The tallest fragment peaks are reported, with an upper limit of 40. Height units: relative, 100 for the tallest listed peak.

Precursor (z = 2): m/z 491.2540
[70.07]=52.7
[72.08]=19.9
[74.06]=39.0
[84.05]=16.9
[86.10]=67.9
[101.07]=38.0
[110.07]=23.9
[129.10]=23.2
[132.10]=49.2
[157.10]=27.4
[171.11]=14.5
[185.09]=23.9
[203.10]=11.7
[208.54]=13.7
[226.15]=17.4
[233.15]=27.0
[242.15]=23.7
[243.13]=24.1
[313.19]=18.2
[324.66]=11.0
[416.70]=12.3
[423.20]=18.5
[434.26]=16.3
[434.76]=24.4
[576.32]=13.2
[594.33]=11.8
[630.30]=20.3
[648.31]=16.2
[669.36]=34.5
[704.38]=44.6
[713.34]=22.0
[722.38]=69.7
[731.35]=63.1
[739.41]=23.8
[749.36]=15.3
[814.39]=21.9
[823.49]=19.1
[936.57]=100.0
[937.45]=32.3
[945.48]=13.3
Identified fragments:
y1 +L 132.10
y2 +T 233.15
b4 423.20
b6 +PQ 648.31
b6^2+ 324.66
b7 +T 749.36
b6-H2O 630.30
b7-H2O 731.35
b8-H2O^2+ 416.70
a1 74.06
a2 171.11
Imm-P 70.07
Imm-Q-NH3 84.05
Imm-L/I 86.10
Imm-Q 101.07
Imm-H 110.07
Peptide call: TPSHPQTTL
Posterior probability: 0.98
Mods: none
Explained intensity: 43%
Backbone bonds with an ion: 4 of 8
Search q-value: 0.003
From protein: Mucin-6 (MUC6, Q6W4X9)
Protein's organism: Homo sapiens
Observed mass: 980.493 Da

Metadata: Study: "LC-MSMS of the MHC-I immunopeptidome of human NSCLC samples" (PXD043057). The sample is from Homo sapiens. Conditions of this sample: material: lung tumor tissue; clinical group: non-small cell lung carcinoma; extract: MHC class I immunoprecipitation (W6/32), eluted peptides. Measurement was carried out with no protease digestion. Analysis was carried out on orbitrap.